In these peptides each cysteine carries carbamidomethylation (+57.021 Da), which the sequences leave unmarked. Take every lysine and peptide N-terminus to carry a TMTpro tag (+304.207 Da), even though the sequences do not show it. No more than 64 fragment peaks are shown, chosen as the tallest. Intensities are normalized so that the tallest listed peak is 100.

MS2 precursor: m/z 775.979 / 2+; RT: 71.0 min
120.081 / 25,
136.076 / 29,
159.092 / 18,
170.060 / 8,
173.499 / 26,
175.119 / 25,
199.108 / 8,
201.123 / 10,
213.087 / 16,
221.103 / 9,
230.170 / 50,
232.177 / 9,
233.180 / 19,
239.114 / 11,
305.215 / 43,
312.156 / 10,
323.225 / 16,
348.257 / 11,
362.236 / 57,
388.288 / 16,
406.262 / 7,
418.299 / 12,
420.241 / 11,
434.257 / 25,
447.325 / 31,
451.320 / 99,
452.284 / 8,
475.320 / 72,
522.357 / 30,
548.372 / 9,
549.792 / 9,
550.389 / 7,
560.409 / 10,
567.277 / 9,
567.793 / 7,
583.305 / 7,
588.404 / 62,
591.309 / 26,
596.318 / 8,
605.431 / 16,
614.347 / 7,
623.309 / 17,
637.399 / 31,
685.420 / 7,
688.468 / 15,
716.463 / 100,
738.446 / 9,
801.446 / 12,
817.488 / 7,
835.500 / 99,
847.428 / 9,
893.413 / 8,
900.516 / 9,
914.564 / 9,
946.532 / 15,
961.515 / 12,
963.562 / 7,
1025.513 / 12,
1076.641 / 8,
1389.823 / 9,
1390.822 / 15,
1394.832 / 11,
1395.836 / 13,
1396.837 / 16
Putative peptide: GILQPTWK 0.99
Elemental formula: C61[13C]14H121N13[15N]4O17 | Calculated monoisotopic mass: 1549.9477 Da | Matched intensity: 53% | Bond coverage: 7 of 7 | Protein: Phosphatidate cytidylyltransferase 1 (Cds1, O35052) | Protein positions: 453-460 | Species: Rattus norvegicus | Neutral mass: 1549.943 Da | Order not shown by the fragments: none
Ions assigned: imm W (159.092) | PT internal (199.108) | intact tag (305.215) | b1 (362.236) | a2 (447.325) | y1 (451.320) | ILQP internal (452.284) | b2 (475.320) | a3 (560.409) | b3 (588.404) | y2 (637.399) | a4 (688.468) | b4 (716.463) | y3 (738.446) | y4-H2O (817.488) | y4 (835.500) | b6 (914.564) | y5-NH3 (946.532) | y5 (963.562) | y6 (1076.641)

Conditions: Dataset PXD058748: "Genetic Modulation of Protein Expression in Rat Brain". The sample was prepared from Rattus norvegicus. Sample details: material: whole brain. Enzyme used for proteolysis: trypsin. The fragmentation method was HCD, and the measurements were made on Orbitrap Fusion.